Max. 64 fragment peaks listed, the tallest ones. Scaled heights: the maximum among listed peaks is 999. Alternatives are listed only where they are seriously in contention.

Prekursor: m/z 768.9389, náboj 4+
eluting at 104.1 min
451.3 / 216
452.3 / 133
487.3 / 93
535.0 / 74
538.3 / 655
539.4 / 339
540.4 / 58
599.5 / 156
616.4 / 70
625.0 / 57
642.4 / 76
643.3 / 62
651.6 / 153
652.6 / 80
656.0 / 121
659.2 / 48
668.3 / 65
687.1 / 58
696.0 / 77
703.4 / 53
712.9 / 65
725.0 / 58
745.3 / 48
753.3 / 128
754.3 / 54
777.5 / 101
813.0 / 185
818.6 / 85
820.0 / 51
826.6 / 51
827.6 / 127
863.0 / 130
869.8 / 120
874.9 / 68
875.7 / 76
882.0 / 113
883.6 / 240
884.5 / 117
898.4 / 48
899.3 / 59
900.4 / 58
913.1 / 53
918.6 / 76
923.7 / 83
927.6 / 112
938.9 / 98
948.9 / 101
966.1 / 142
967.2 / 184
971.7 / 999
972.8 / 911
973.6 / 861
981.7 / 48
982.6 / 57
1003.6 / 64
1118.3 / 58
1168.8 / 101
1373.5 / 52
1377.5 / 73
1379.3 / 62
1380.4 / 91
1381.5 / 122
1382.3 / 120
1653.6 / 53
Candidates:
1. [+304.2071]-K[+304.2071]TTEELNEALSAK[+304.2071]EEIAQR | 99%
Elemental formula: C114[13C]21H229N29[15N]6O44
Theoretical neutral mass: 3071.7284 Da
Intensity explained: 22%
Backbone bonds with an ion: 15 of 18
Source protein: Protein Hook homolog 3 (HOOK3, Q86VS8)
Protein positions: 180-198
Measured neutral mass: 3071.726 Da
Peak identities: 487.3: y4, 616.4: y5, 745.3: y6, 625.0: y8(2+), 668.3: y9(2+), 725.0: y10(2+), 882.0: y13(2+), 938.9: y14(2+), 1118.3: y17(2+), 1168.8: y18(2+), 535.0: b4(2+), 656.0: b6(2+), 712.9: b7(2+), 777.5: b8(2+), 813.0: b9(2+), 869.8: b10(2+), 913.1: b11(2+), 948.9: b12(2+), 863.0: b15(3+), 967.2: b18(3+), 599.5: b5(2+) or y5-17

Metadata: Species of origin: Homo sapiens. Sample details: strain: HEK293T; material: cell lysate, soluble fraction after heating; treatment: thermal gradient 42-62 °C (PISA); fraction: 3. Proteins were subjected to digestion with trypsin. Measured on Orbitrap Eclipse (CID). The fragment scans are low resolution (about ±0.5 m/z).